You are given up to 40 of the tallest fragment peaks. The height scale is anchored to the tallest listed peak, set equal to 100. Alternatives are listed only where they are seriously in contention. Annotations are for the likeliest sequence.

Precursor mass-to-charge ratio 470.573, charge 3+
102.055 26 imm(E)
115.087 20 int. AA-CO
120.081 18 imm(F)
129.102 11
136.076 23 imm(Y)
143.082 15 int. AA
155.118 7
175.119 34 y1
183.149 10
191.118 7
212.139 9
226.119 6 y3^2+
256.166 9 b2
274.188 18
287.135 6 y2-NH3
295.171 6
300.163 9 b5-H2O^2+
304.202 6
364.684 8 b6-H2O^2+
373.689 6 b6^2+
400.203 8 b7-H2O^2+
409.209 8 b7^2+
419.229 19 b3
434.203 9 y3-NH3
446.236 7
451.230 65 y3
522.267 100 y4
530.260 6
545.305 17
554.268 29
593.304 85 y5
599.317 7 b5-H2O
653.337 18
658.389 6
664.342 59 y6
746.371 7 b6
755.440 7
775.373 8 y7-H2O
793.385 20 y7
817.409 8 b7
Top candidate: [Delta:H(2)C(2)]-TKYPTEAAAFER 0.85 / another sequence or form 0.15
Modifications: an acetaldehyde adduct on the N-terminus
Calculated mass: 1408.6987 Da
Backbone bonds with an ion: 8 of 11
From protein: Transketolase (tktA, P73282)
Position in protein: 324-335
Observed mass: 1408.697 Da

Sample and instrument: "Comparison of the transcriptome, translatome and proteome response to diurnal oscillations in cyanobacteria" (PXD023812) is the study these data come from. Source organism: Synechocystis sp. PCC 6803 substr. GT-I. Recorded for this sample: strain: PCC 6803 substrain GT-I; material: cells; medium: BG-11; setting: turbidostat photobioreactor, artificial day-night light regime, 7% CO2. The digestion used trypsin. Recorded with HCD fragmentation (instrument: Q Exactive HF).